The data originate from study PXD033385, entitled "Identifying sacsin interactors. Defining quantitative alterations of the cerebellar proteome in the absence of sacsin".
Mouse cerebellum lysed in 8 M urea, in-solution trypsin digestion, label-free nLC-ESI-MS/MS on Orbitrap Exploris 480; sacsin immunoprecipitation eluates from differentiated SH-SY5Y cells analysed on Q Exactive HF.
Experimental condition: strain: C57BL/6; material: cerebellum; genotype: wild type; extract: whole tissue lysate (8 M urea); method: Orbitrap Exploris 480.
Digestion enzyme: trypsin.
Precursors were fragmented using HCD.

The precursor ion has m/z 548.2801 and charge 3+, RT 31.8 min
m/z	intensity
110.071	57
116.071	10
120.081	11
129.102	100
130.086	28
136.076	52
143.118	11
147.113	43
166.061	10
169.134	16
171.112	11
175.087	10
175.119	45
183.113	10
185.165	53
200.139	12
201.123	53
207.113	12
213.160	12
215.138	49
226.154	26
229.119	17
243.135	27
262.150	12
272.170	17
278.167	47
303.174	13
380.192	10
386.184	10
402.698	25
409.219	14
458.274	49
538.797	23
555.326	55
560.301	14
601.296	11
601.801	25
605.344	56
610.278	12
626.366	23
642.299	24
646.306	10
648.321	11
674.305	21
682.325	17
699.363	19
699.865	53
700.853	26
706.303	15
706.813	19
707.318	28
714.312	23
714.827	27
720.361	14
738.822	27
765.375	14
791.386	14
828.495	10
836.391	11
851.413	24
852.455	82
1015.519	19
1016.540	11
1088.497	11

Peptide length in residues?
Number of residues: 15.

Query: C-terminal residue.
Arginine, R.

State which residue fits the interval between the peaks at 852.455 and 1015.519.
Observed difference: 163.064. Matching residue: tyrosine (Y). Residue mass: 163.063.

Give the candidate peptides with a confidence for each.
- IECGPKYPEAPPSVR (confidence 99%)

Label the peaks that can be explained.
| m/z | ion |
|---|---|
| 136.076 | Imm-Y |
| 175.119 | y1 |
| 215.138 | a2 |
| 243.135 | b2 |
| 278.167 | y5++ |
| 386.184 | internal CGPK |
| 458.274 | y4 |
| 555.326 | y5 |
| 626.366 | y6 |
| 700.853 | y13++ |
| 765.375 | y14++ |
| 791.386 | b7 |
| 852.455 | y8 |
| 1015.519 | y9 |
| 1088.497 | b10 |

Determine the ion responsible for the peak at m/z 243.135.
m/z 243.135 is identified as b2, representing the first 2 residues (IE), charge 1+.

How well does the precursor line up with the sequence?
Taking 548.2801 as the calculated m/z, the error equals 0.0 ppm.

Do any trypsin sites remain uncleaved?
Number missed: 1, directly after K6.

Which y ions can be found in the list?
y1, y4, y5, y6, y8, y9, y13 and y14.